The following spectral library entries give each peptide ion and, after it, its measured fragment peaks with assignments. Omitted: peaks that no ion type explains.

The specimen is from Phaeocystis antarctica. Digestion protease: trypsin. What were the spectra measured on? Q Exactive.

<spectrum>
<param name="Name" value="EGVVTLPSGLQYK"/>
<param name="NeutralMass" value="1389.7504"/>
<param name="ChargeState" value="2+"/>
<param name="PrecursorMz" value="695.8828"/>
<x>101.071 102.055 129.102 130.086 136.075 147.113 169.060 187.071 224.100 242.113 256.164 258.144 268.128 286.139 355.198 357.212 385.208 420.223 421.208 438.233 468.246 483.256 608.336 792.424 905.501 1006.554 1105.622</x>
<RelativeIntensity>17.01 20.15 31.17 11.77 41.42 23.91 13.39 61.75 3.92 4.21 5.47 23.78 17.98 56.11 13.62 4.57 5.25 6.45 4.20 13.86 15.47 19.23 6.65 100.00 13.64 31.07 15.64</RelativeIntensity>
<label>"immonium Q" "a1" "y1-H2O" "y1-NH3" "immonium Y" "y1" "b2-H2O" "b2" "int(PSG-H2O)" "int(PSG)" "int(GVV)" "a3" "b3-H2O" "b3" "int(LPSG)" "a4" "b4" "y3-H2O" "y3-NH3" "y3" "b5-H2O" "int(PSGLQ)" "y5" "y7" "y8" "y9" "y10"</label>
</spectrum>
Reliability: 0.95

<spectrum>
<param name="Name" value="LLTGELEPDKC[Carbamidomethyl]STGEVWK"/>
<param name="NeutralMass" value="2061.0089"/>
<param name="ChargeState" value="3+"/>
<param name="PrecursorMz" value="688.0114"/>
<x>147.113 159.091 199.180 227.176 270.108 288.118 300.156 333.192 341.182 401.202 432.261 618.317 653.808 709.318 719.368 774.869 806.402 867.900 918.427 966.443 1306.601</x>
<RelativeIntensity>23.14 28.25 100.00 45.14 16.71 39.48 10.50 31.71 13.05 16.02 5.30 5.15 33.25 9.19 4.81 4.96 14.53 14.10 32.91 11.60 48.68</RelativeIntensity>
<label>"y1" "immonium W" "a2" "b2" "int(TGE-H2O)" "int(TGE)" "int(GEL)" "y2" "int(PDK)" "int(LTGE)" "y3" "y5" "y11^2" "y12-H2O^2" "y6" "y13^2" "y7" "y15^2" "y16^2" "y8" "y11"</label>
</spectrum>
Reliability: 0.99

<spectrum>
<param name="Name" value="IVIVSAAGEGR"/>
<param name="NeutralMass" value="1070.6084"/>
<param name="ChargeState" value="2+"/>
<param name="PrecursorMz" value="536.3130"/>
<x>84.045 86.097 101.071 102.055 129.066 141.065 159.077 175.119 185.165 187.071 213.159 232.141 326.243 418.204 489.237 560.277 647.310 729.357 746.377 859.456</x>
<RelativeIntensity>6.51 100.00 5.13 5.92 1.76 2.98 2.60 16.05 63.18 1.80 42.94 2.94 7.53 3.09 5.64 2.75 25.78 2.99 14.48 13.62</RelativeIntensity>
<label>"immonium E-H2O" "immonium L/I" "int(AG-CO)" "immonium E" "int(AG)" "int(SA-H2O)" "int(SA)" "y1" "a2" "int(GE)" "b2" "y2" "b3" "y4" "y5" "y6" "y7" "y8-NH3" "y8" "y9"</label>
</spectrum>
Reliability: 0.99